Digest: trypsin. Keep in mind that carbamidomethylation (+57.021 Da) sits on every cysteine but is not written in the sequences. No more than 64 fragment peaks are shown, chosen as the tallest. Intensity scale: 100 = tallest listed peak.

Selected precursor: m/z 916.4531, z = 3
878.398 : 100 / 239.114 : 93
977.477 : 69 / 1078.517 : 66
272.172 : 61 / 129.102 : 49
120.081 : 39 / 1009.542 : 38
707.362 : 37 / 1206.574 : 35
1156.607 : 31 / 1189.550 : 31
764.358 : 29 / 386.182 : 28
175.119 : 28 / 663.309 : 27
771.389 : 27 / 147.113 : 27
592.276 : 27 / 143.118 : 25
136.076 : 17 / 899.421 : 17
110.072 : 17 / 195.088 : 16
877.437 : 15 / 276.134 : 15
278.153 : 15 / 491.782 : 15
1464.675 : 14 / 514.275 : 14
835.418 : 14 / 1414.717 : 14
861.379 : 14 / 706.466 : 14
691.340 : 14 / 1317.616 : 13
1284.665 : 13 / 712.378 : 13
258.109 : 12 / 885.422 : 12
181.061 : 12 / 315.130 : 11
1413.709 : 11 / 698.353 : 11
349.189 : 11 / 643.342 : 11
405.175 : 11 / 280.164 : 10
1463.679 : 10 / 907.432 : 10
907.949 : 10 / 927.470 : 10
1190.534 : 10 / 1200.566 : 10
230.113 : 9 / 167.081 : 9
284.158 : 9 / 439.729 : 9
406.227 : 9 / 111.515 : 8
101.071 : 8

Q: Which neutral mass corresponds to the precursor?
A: Neutral mass: 2746.337 Da; formula: (m/z − 1.00728) × 3.

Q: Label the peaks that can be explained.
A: 147.113 y(1) | 278.153 y(2) | 349.189 y(3) | 592.276 y(5) | 663.309 y(6) | 764.358 y(7) | 878.398 y(8) | 1206.574 y(11) | 1463.679 y(13) | 239.114 b(2) | 386.182 b(3) | 514.275 b(4) | 712.378 b(6) | 1009.542 b(9) | 1156.607 b(10) | 1284.665 b(11) | 1413.709 b(12) | 707.362 b(12) 2+ | 771.389 b(13) 2+ | 129.102 y(1)-H2O | 861.379 y(8)-NH3 | 1189.550 y(11)-NH3 | 1317.616 y(12)-NH3 | 439.729 b(8)-H2O 2+ | 698.353 b(12)-H2O 2+ | 230.113 int(QE-CO) | 258.109 int(QE) | 276.134 int(FQ) | 315.130 int(ANE) | 405.175 int(FQE) | 643.342 int(PTPSIF) | 101.071 imm. Q | 110.072 imm. H | 120.081 imm. F | 1414.717 b(12) iso1 | 1464.675 y(13) iso1

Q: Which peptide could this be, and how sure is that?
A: {"THFKPTPSIFQEQNTINTANEAMK": "99%"}

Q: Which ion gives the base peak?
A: m/z 878.398 is y(8): the last 8 residues (NTANEAMK), charge 1+.

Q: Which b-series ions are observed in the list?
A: b2, b3, b4, b6, b9, b10, b11, b12 and b13.